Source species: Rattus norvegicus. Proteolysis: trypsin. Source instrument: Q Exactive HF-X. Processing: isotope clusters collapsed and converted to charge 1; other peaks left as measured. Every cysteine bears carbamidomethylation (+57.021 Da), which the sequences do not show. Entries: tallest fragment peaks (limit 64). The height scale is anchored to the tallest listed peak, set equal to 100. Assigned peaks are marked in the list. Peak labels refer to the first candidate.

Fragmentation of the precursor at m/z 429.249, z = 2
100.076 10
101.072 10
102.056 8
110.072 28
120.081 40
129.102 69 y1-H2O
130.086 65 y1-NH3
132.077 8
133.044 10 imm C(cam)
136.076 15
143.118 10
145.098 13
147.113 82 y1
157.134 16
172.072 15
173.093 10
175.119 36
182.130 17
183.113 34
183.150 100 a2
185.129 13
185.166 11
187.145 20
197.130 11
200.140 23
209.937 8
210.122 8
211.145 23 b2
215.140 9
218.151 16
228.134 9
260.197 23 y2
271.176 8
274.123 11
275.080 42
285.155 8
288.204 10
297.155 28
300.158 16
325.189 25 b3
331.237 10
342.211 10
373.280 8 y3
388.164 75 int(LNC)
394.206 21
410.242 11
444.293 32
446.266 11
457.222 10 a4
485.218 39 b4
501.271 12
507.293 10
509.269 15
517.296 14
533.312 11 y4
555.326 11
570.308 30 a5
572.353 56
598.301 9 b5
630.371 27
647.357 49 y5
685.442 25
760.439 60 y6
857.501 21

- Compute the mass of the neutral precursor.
  856.483 Da; that is (m/z − 1.00728) times 2.

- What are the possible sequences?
  * PLNCIIK (confidence 0.95)

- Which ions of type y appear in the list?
  y1, y2, y3, y4, y5 and y6.

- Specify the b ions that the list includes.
  b2, b3, b4 and b5.

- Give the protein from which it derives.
  Aconitate hydratase, mitochondrial (Aco2, Q9ER34), residues 737 to 743 (shared; other genes: 1).